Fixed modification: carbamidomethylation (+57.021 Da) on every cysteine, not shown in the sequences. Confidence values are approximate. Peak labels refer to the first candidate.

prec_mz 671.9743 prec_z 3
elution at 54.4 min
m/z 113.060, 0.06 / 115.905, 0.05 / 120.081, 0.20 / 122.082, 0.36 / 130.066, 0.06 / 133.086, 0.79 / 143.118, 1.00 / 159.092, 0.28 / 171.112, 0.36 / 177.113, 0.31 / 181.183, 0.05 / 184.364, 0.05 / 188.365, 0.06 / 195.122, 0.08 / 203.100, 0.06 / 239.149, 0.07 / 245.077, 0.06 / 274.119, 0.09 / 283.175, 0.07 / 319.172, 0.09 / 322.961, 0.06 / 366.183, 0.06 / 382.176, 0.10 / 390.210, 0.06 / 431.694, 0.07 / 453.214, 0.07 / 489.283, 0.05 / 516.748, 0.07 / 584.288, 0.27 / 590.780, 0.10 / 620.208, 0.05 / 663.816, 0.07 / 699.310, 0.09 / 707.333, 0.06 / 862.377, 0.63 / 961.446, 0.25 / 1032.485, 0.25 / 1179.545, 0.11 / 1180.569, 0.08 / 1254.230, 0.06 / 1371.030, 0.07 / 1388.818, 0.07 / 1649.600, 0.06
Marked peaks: 120.081 -> imm(F); 143.118 -> a2; 159.092 -> imm(W); 171.112 -> b2; 245.077 -> internal ED; 274.119 -> internal WS; 319.172 -> y3; 366.183 -> internal FFA; 382.176 -> internal SFF; 390.210 -> y4; 431.694 -> y8^2; 453.214 -> internal SFFA; 516.748 -> y10^2; 584.288 -> y6; 663.816 -> y12^2; 699.310 -> y7; 707.333 -> y13^2; 862.377 -> y8; 961.446 -> y9; 1032.485 -> y10; 1179.545 -> y11
Peptide: GLEDWSFFAVYDGHAGSR
Conf.: very high, 99%
Elemental formula: C92H124N24O28
Cleavages seen: 11 of 17
Protein: Protein phosphatase 1B (PPM1B, O75688)
Location: 49-66
Observed mass: 2012.901 Da

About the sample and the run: The analysed material came from Homo sapiens. The study tests whether the deubiquitinase OTUB1 is hydroxylated by the asparagine hydroxylase FIH on N22, and how this affects its interactions and cellular metabolism. FLAG-tagged OTUB1 was immunoprecipitated from HEK293 cells after FIH knockdown or non-targeting siRNA, and in a second experiment wild-type versus N22A OTUB1 interactomes were compared against empty-vector controls. Conditions of this sample: strain: HEK293; material: cells; extract: anti-FLAG immunoprecipitate. The method of fragmentation was HCD.